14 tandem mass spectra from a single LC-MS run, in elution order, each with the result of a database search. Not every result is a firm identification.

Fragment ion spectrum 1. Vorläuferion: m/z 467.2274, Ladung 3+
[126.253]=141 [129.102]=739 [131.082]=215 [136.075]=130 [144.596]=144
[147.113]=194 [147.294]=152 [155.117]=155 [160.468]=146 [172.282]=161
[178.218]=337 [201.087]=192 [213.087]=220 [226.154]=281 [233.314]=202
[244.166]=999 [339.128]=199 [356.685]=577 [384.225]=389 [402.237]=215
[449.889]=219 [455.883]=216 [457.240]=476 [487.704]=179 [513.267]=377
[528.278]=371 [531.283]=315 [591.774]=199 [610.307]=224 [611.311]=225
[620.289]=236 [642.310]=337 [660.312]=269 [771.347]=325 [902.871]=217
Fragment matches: -
Best match: unidentified
Observed mass: 1398.660 Da

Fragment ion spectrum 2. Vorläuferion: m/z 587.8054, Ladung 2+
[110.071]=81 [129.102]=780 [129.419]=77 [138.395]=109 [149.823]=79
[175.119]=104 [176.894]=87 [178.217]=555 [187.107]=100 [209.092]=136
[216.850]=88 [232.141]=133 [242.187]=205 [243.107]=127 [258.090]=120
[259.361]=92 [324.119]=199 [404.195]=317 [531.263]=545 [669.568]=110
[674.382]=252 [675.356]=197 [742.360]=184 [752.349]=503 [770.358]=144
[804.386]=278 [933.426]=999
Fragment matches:
y1 175.119
y7 804.386
y8 933.426
y9^2+ 531.263
b2 242.187
Best match: LKEDAEKDAR - 80%
Observed mass: 1173.596 Da

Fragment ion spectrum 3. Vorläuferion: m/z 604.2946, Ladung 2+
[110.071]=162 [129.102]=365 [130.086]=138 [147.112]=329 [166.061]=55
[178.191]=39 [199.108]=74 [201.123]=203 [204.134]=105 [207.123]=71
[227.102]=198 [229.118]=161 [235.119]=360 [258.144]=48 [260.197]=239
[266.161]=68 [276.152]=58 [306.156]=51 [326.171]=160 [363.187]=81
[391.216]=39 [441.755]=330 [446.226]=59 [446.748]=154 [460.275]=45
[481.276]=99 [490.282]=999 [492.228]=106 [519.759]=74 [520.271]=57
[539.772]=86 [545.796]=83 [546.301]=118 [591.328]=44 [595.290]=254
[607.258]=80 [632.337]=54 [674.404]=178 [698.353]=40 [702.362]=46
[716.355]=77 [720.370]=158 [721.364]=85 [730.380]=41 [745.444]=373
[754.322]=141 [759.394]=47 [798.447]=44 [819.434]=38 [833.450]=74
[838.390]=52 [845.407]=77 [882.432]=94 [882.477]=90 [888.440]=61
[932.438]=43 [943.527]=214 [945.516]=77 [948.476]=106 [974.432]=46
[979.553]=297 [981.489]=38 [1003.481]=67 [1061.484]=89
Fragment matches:
y1 147.112
y2 276.152
y3 363.187
y4 492.228
y6 721.364
b6 716.355
b7 845.407
b8 932.438
b9 1061.484
y1-18 129.102
y1-17 130.086
y2-18 258.144
b6-18 698.353
precursor-18^2+ 595.290
Best match: VFE[-18.0106]EKTESEK - 40%; VFEE[-18.0106]KTESEK - 40%; VFEEKT[-18.0106]ESEK - 5%
The peaks do not settle the modification site.
Observed mass: 1206.575 Da

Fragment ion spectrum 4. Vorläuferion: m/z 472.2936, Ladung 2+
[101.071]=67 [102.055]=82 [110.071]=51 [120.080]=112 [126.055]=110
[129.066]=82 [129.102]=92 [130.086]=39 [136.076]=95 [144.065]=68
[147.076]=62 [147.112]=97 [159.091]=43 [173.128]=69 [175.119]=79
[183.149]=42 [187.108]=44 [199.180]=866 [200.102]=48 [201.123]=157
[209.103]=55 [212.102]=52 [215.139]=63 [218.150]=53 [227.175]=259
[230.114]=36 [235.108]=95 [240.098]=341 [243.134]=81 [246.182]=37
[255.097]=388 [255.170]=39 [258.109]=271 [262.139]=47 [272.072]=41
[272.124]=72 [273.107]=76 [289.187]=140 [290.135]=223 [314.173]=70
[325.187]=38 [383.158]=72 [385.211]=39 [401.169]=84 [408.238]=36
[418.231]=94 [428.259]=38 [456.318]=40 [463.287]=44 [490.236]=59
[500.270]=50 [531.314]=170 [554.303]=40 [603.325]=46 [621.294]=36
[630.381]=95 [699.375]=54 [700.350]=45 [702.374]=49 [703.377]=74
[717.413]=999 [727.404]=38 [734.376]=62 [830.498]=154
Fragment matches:
y1 147.112
y2 218.150
y3 289.187
y4 418.231
y5 531.314
y6 630.381
y7 717.413
y8 830.498
b2 227.175
y1-18 129.102
y1-17 130.086
y2-17 201.123
a2 199.180
precursor-18^2+ 463.287
internal-SV 187.108
internal-LE-28 215.139
internal-LE 243.134
internal-EAA 272.124
internal-LEA 314.173
internal-LEAA 385.211
Imm-E 102.055
Best match: LLSVLEAAK - 99%
Chemical formula: C43H78N10O13
Cleavages seen: 8 of 8
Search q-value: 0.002
Observed mass: 942.573 Da

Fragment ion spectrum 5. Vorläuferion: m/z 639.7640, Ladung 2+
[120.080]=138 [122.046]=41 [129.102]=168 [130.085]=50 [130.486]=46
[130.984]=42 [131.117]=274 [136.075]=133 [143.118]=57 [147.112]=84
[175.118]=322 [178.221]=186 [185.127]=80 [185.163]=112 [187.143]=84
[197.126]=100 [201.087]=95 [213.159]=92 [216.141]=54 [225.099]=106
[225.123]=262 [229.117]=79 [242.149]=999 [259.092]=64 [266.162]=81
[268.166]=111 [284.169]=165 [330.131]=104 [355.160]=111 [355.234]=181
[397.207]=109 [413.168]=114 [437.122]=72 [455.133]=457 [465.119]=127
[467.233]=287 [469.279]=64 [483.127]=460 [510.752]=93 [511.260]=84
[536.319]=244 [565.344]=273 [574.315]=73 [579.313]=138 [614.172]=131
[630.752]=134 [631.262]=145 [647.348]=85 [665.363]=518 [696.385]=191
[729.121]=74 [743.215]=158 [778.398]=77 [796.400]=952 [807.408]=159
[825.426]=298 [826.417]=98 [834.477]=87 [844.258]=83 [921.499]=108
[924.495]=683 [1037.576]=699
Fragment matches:
y1 175.118
y4 536.319
y5 665.363
y6 796.400
y7^2+ 467.233
y8^2+ 510.752
b4 483.127
b5 614.172
b6 743.215
b7 844.258
y5-18 647.348
y6-18 778.398
b4-18 465.119
a4 455.133
precursor-18^2+ 630.752
precursor-17^2+ 631.262
Imm-F 120.080
Best match: C[+39.9949]DSHMETFLR - 75%
Observed mass: 1277.513 Da

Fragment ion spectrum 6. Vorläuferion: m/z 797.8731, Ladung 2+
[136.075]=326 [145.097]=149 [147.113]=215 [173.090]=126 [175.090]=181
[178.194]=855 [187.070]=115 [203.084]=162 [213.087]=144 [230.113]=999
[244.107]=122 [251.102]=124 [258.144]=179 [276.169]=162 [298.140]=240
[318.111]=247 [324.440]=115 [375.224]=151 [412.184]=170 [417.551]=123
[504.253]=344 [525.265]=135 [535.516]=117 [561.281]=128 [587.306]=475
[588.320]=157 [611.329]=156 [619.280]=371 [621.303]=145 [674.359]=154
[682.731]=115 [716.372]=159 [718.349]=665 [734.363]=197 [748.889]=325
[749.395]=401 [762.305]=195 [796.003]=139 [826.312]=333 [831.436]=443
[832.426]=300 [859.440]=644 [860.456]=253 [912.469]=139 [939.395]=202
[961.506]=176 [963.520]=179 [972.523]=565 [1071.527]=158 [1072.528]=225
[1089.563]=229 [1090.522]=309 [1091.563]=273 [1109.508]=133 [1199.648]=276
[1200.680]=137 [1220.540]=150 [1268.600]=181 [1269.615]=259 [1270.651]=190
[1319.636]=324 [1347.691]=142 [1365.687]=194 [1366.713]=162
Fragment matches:
y1 147.113
y3 375.224
y5 587.306
y6 734.363
y8 963.520
y10 1091.563
b2 203.084
b3 318.111
b12 1220.540
y2-18 258.144
y6-18 716.372
a2 175.090
Best match: MADADGATKFPDVEK - 99%
Chemical formula: C68H107N17O25S
Cleavages seen: 8 of 14
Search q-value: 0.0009
Observed mass: 1593.732 Da

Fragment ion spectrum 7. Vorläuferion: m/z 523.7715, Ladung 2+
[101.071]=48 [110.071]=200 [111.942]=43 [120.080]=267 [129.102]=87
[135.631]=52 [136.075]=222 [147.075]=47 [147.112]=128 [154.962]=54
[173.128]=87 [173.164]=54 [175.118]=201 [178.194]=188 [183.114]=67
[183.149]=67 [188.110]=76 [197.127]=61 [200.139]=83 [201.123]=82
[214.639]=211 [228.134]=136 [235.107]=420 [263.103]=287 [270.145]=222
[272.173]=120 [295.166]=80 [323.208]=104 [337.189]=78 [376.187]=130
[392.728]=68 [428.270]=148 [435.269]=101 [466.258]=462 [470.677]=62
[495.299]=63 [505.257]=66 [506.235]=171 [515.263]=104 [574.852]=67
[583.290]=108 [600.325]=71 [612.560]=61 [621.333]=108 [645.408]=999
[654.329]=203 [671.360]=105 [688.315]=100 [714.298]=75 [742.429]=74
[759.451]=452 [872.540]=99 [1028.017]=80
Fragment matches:
y1 175.118
y2 272.173
y3 428.270
y5 600.325
y6 671.360
y7^2+ 392.728
y8^2+ 466.258
b2 263.103
b3 376.187
y5-17 583.290
y6-17 654.329
a2 235.107
precursor-17^2+ 515.263
Imm-F 120.080
Best match: DFLAGDRPR - 99%
Chemical formula: C45H71N15O14
Cleavages seen: 7 of 8
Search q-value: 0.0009
Observed mass: 1045.528 Da

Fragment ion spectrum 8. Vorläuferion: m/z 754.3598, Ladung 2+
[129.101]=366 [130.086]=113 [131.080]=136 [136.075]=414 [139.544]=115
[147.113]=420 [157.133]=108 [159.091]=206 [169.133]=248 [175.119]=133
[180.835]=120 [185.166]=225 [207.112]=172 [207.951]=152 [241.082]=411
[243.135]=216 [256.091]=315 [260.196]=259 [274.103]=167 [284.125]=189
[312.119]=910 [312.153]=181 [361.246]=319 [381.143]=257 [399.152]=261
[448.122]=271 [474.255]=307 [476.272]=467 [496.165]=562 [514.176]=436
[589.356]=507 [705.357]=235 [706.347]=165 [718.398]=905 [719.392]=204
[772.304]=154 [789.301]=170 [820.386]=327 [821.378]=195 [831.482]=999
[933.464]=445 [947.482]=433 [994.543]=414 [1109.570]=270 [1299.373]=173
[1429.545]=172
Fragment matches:
y1 147.113
y2 260.196
y3 361.246
y4 476.272
y5 589.356
y6 718.398
y7 831.482
y8 994.543
y9 1109.570
b2 241.082
b3 312.119
b4 399.152
b5 514.176
y1-18 129.101
y1-17 130.086
b4-18 381.143
b5-18 496.165
a3 284.125
internal-LE 243.135
internal-ASD-18 256.091
internal-ASD 274.103
Imm-Y 136.075
Best match: [-18.0106]-EEASDYLELDTIK - 75%
Observed mass: 1506.705 Da

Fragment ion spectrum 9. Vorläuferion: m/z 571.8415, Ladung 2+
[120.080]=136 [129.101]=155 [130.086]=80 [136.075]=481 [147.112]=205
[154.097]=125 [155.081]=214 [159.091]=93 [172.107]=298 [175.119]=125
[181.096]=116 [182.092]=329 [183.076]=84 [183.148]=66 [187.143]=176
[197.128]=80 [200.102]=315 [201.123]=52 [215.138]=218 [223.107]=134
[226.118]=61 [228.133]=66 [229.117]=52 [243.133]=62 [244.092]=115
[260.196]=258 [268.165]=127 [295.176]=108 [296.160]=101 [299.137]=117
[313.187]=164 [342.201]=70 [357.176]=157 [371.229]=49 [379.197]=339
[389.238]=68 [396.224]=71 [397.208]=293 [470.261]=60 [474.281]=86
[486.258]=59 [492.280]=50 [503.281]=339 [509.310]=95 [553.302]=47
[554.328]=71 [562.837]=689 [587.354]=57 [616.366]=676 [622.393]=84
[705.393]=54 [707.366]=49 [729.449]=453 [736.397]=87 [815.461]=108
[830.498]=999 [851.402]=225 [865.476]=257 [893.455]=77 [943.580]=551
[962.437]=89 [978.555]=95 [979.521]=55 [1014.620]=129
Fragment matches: -
Best match: none found
Observed mass: 1141.668 Da

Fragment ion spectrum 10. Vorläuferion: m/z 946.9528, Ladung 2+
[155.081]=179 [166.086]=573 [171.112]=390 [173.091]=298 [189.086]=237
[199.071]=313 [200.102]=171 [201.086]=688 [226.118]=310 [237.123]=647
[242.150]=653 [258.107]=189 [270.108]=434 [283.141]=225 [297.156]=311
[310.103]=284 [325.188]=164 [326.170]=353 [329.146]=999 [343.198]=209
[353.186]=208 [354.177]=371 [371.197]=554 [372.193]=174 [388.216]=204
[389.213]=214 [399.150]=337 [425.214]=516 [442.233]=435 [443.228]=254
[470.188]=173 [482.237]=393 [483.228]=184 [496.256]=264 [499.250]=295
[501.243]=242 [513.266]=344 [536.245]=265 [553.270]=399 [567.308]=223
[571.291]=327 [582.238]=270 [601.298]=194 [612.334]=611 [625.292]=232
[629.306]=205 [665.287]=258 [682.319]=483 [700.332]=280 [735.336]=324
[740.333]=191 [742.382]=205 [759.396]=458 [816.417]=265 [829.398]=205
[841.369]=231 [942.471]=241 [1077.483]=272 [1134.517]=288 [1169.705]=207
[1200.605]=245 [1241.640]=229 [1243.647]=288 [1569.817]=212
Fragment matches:
y1 166.086
y2 237.123
y5 582.238
y10 1077.483
b2 171.112
b3 242.150
b5 499.250
b6 612.334
b7 759.396
b8 816.417
b7-17 742.382
internal-GPQ 283.141
internal-PQA 297.156
internal-AEQ 329.146
internal-GPQA 354.177
internal-PQAQ 425.214
internal-PQAQAE 625.292
Best match: AVAEQLFGPQAQAEN[+0.9840]TAF - 90%
Chemical formula: C84H125N21O29
Cleavages seen: 9 of 17
Observed mass: 1891.891 Da

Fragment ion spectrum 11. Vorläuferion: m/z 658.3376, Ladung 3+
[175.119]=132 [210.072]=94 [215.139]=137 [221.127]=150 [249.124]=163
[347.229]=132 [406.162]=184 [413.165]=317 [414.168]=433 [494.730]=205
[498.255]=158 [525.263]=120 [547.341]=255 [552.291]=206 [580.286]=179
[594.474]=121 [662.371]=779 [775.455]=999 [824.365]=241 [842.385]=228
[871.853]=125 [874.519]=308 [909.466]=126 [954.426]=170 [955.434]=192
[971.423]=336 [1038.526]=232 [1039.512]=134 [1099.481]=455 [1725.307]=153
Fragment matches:
y3 347.229
y5 547.341
y6 662.371
y7 775.455
y8 874.519
b5 580.286
b7 842.385
b8 971.423
b9 1099.481
b7-18 824.365
a5 552.291
internal-LT 215.139
Best match: FVD[-18.0106]HVFDEQVIDSLTVK - 75%; FVDHVFD[-18.0106]EQVIDSLTVK - 5%
The peaks do not settle the modification site.
Observed mass: 1971.991 Da

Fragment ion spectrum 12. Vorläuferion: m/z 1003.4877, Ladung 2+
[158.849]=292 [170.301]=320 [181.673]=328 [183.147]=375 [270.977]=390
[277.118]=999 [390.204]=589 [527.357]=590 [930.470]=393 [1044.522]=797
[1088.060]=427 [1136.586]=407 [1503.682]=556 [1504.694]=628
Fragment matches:
y5 527.357
y9 930.470
y10 1044.522
y14 1503.682
b2 277.118
b3 390.204
y14 isotope 1504.694
Best match: FELLGC[+57.0215]ELNGC[+57.0215]AN[+0.9840]PLGLK - 85%
Chemical formula: C87H140N22O28S2
Cleavages seen: 6 of 17
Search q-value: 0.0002
Observed mass: 2004.961 Da

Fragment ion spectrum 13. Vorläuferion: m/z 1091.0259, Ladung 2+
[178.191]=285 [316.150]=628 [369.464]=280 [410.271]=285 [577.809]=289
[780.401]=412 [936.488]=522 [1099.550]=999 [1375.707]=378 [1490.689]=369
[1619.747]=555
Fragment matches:
y6 780.401
y8 936.488
y9 1099.550
y11 1375.707
y13 1619.747
b3 316.150
Best match: SIDVFEDYIYGVTYINNR - 90%
Chemical formula: C100H145N23O32
Cleavages seen: 6 of 17
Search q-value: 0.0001
Observed mass: 2180.037 Da

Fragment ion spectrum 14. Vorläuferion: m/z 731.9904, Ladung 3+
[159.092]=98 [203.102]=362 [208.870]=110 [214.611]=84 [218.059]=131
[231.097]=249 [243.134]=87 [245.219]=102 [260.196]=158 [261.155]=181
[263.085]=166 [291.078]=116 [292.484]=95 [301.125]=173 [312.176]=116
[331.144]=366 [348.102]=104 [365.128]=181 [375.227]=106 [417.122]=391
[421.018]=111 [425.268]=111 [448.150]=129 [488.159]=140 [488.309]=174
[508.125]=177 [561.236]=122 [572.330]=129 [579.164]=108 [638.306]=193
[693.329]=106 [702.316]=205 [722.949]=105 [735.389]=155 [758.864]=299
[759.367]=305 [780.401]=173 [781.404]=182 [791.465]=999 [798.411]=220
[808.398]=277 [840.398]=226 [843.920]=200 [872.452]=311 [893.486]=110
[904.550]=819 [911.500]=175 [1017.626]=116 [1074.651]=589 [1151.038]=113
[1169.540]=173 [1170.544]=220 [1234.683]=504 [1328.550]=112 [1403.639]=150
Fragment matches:
y2 312.176
y4 572.330
y5 735.389
y6 872.452
y10 1403.639
y10^2+ 702.316
y11^2+ 758.864
y12^2+ 808.398
y13^2+ 843.920
b2 291.078
b3 348.102
b4 508.125
b5 579.164
y10-18^2+ 693.329
a2 263.085
internal-C[+57.0215]AV 331.144
internal-FGC[+57.0215] 365.128
Imm-W 159.092
y11^2+ isotope 759.367
Best match: C[+39.9949]FGC[+57.0215]AVIEDTWHYFLHR - 75%
Observed mass: 2192.949 Da

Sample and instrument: organism=Homo sapiens. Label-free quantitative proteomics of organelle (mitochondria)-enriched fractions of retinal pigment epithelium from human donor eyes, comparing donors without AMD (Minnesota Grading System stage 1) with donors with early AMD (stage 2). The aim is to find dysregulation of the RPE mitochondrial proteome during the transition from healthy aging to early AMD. Experimental condition: material: retinal pigment epithelium, organelle-enriched fraction; clinical group: no AMD (Minnesota Grading System stage 1). Enzyme used for proteolysis: trypsin. The mass spectrometer used for acquisition was Orbitrap Fusion Lumos.